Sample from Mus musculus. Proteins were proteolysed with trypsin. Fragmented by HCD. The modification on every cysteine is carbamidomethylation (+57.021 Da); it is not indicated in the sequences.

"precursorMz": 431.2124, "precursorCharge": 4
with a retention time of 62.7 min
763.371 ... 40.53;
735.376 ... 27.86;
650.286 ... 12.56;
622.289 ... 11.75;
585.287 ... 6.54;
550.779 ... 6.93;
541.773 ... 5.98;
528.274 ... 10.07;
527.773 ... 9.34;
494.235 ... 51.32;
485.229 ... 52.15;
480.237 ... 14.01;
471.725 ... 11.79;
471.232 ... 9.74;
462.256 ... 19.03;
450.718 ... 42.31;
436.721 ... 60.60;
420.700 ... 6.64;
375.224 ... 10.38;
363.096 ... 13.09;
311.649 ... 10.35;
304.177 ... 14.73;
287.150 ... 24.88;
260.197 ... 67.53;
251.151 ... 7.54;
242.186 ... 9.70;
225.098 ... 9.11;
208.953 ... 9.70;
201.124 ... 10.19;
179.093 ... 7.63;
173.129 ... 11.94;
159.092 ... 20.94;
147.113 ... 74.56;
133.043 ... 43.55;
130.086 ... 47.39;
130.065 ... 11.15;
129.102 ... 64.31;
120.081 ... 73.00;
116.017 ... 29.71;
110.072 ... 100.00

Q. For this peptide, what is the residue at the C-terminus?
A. Lysine (K)

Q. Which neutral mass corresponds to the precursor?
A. 1720.820 Da, obtained as 4 × (m/z − 1.00728).

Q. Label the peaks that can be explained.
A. 147.113 (y1), 260.197 (y2), 375.224 (y3), 462.256 (y4), 622.289 (y5), 311.649 (y5++), 735.376 (y6), 480.237 (y8++), 304.177 (b2), 650.286 (b4), 763.371 (b5), 450.718 (b6++), 494.235 (b7++), 550.779 (b8++), 129.102 (y1-H2O), 130.086 (y1-NH3), 242.186 (y2-H2O), 471.232 (y8-H2O++), 471.725 (y8-NH3++), 527.773 (y9-H2O++), 287.150 (b2-NH3), 485.229 (b7-H2O++), 541.773 (b8-H2O++), 173.129 (internal-SI-CO), 201.124 (internal-SI), 225.098 (internal-HS), 251.151 (internal-LH), 363.096 (internal-CSD), 110.072 (imm(H)), 120.081 (imm(F)), 133.043 (imm(C(cam))), 159.092 (imm(W)), 528.274 (y9-H2O++ iso1)

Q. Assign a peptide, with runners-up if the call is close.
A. FRWCLHSICSDLK (99%)

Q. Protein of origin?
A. Group XIIB secretory phospholipase A2-like protein (Pla2g12b, Q99P27), residues 133 to 145.

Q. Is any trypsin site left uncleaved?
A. missed=1; after R2.

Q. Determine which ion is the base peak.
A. The identity of the m/z 110.072 peak is imm(H): the immonium ion of histidine.

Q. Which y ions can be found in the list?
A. y1, y2, y3, y4, y5, y6 and y8.